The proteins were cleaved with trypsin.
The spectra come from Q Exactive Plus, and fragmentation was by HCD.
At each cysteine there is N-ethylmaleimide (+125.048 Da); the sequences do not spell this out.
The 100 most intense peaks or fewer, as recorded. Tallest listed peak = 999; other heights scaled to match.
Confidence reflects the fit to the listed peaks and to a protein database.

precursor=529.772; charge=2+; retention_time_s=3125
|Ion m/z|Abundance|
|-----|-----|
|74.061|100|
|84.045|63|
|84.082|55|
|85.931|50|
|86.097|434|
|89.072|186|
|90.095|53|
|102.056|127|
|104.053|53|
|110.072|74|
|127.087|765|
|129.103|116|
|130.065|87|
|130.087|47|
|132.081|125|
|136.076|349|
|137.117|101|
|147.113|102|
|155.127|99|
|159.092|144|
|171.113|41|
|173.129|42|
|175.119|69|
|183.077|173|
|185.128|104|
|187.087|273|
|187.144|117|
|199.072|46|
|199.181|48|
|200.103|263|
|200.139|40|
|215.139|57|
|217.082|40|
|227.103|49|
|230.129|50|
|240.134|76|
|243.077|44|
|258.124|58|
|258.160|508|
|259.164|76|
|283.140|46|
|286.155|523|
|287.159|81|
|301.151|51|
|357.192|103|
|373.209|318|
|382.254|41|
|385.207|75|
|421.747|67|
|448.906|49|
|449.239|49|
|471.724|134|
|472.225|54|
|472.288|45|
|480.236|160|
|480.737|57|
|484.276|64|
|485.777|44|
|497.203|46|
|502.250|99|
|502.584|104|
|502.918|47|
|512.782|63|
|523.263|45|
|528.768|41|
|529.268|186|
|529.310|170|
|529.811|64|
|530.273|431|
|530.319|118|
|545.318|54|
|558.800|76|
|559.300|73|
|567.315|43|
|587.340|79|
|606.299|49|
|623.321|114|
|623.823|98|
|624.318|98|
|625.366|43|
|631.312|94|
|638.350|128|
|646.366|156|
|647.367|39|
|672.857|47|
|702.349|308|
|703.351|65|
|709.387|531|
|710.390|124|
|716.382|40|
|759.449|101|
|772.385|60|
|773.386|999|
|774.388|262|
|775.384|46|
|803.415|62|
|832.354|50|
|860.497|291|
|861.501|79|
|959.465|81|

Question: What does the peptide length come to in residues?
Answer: Residues: 9.

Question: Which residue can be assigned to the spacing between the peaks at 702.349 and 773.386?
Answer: They sit 71.037 apart, and that matches alanine (A) (residue mass 71.037).

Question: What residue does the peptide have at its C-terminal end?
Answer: Arginine (R).

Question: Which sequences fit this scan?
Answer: VWAAM(+15.99)VAER(+10.01)
How sure: 0.99

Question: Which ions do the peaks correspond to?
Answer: 84.045 [imm. E-H2O], 102.056 [imm. E], 104.053 [imm. M], 159.092 [imm. W], 185.128 [y1], 258.160 [a2], 259.164 [a2 isotope], 286.155 [b2], 287.159 [b2 isotope], 357.192 [b3], 385.207 [y3], 471.724 [y8-NH3^2], 472.225 [y8-NH3^2 isotope], 480.236 [y8^2], 480.737 [y8^2 isotope], 484.276 [y4], 567.315 [y5-CH4SO], 631.312 [y5], 638.350 [y6-CH4SO], 702.349 [y6], 703.351 [y6 isotope], 709.387 [y7-CH4SO], 710.390 [y7-CH4SO isotope], 773.386 [y7], 774.388 [y7 isotope], 959.465 [y8]

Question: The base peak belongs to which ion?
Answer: The ion y7 gives the peak at m/z 773.386; it corresponds to the last 7 residues (AAMVAER), charge 1+.

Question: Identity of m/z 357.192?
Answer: The annotation at m/z 357.192 is b3, which stands for the first 3 residues (VWA), charge 1+.

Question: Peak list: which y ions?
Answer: y1, y3, y4, y5, y6, y7 and y8.